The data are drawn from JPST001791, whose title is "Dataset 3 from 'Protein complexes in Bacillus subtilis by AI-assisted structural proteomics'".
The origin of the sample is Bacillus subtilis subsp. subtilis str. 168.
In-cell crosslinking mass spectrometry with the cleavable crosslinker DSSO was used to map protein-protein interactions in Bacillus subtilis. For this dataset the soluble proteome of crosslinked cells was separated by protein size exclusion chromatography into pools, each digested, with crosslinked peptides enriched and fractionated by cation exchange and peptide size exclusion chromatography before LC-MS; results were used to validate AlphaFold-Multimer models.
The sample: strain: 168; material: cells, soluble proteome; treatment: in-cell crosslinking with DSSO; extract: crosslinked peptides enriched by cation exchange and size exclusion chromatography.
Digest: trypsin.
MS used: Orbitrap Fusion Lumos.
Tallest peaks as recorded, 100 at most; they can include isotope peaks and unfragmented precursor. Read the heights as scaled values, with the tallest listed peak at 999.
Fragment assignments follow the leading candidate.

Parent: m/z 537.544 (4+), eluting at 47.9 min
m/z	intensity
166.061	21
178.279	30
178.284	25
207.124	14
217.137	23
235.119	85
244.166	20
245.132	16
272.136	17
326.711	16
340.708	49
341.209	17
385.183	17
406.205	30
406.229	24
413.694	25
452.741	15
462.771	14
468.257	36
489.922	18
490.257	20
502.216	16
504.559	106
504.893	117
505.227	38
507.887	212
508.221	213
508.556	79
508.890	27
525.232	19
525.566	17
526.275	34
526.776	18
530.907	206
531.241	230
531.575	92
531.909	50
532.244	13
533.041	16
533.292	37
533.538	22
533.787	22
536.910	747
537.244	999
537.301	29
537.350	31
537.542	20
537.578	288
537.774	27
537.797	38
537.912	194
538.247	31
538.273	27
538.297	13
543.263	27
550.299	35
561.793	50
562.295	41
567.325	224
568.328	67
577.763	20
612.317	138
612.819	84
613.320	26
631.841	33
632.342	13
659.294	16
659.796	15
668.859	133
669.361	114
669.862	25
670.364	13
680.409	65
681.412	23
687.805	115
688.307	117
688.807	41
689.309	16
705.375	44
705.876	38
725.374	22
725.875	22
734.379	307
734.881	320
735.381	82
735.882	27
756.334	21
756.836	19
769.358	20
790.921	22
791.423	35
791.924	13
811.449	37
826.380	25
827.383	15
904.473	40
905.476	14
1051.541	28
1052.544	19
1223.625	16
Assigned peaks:
mz,ion
904.47,y8
452.74,y8^2
1051.54,y9
526.28,y9^2
561.79,y10^2
1223.63,y11
612.32,y11^2
668.86,y12^2
734.38,y13^2
489.92,y13^3
790.92,y14^2
468.26,b4
567.33,b5
680.41,b6
340.71,b6^2
811.45,b7
406.23,b7^2
462.77,b8^2
725.37,y13-H2O^2
550.30,b5-NH3
533.04,prec-H2O^4
533.29,prec-NH3^4
537.54,prec^4
341.21,b6^2 isotope
490.26,y13^3 isotope
526.78,y9^2 isotope
533.54,prec-NH3^4 isotope
533.79,prec-NH3^4 2nd isotope
537.80,prec^4 isotope
562.30,y10^2 isotope
568.33,b5 isotope
612.82,y11^2 isotope
613.32,y11^2 2nd isotope
669.36,y12^2 isotope
669.86,y12^2 2nd isotope
670.36,y12^2 3rd isotope
681.41,b6 isotope
725.88,y13-H2O^2 isotope
734.88,y13^2 isotope
735.38,y13^2 2nd isotope
735.88,y13^2 3rd isotope
791.42,y14^2 isotope
791.92,y14^2 2nd isotope
905.48,y8 isotope
1052.54,y9 isotope
Call: KQPNVIMLTAFGQEDVTKK (99%)
Formula: C95H159N25O29S; Monoisotopic mass: 2146.1456 Da; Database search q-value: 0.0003; Protein match: Stage 0 sporulation protein A (spo0A, P06534); Position in protein: 78-96; Protein's organism: Bacillus subtilis; Residues whose order the peaks leave open: K1-N4, G12-K19